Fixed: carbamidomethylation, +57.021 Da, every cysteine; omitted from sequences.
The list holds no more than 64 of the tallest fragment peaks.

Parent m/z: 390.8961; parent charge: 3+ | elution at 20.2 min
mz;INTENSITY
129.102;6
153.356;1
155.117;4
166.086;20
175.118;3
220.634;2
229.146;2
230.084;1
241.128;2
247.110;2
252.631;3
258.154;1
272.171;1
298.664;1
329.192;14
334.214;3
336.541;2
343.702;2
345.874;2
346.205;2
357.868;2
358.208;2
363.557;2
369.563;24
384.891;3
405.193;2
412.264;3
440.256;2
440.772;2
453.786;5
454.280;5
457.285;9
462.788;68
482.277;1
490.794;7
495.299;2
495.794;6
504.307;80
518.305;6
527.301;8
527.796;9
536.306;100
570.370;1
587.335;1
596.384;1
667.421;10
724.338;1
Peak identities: 175.118 (y1 +R), 272.171 (y2 +P), 329.192 (y3 +G), 457.285 (y4 +K), 229.146 (y4++), 570.370 (y5 +I), 667.421 (y6 +P), 334.214 (y6++), 412.264 (y7++ +R), 462.788 (y8++ +T), 536.306 (y9++ +M[+15.9949]), 247.110 (b2 +VM[+15.9949]), 252.631 (b4++ +TR), 440.256 (y4-NH3), 220.634 (y4-NH3++), 453.786 (y8-H2O++), 454.280 (y8-NH3++), 504.307 (y9-CH4SO++), 527.301 (y9-H2O++), 527.796 (y9-NH3++), 369.563 (precursor-CH4SO+++), 384.891 (precursor-H2O+++), 258.154 (internal TR), 405.193 (internal M[+15.9949]TR)
What it could be:
#1 VM[+15.9949]TRPIKGPR - firm, 99%
Modifications: oxidation on M2; Precursor mass error: -3.3 ppm; Explained intensity: 82%; Residues the ladder does not order: none

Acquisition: Source organism: Homo sapiens. Precursor fragmentation: HCD.